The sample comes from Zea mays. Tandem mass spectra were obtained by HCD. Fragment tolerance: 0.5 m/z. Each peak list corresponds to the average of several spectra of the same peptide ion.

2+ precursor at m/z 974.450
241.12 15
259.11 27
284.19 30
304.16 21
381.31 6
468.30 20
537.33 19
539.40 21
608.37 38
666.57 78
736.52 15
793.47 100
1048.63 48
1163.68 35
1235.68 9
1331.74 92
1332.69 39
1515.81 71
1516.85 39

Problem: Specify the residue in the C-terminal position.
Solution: Lysine, written K.

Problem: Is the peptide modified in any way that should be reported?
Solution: None.

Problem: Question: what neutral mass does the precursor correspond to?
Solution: It comes to 1946.885 Da, via (m/z − 1.00728) × 2.

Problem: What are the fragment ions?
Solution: y4 537.33, y5 +A 608.37, y6 +Q 736.52, y7 +G 793.47, y10 +AAL 1048.63, y11 +D 1163.68, y13 +PA 1331.74, y13^2 666.57, y15 +PS 1515.81, b3 +SSE 304.16, y13 M+1 1332.69, y15 M+1 1516.85

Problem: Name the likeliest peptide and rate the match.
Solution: SSEEPSPADAALGQAQFDK, probability 99%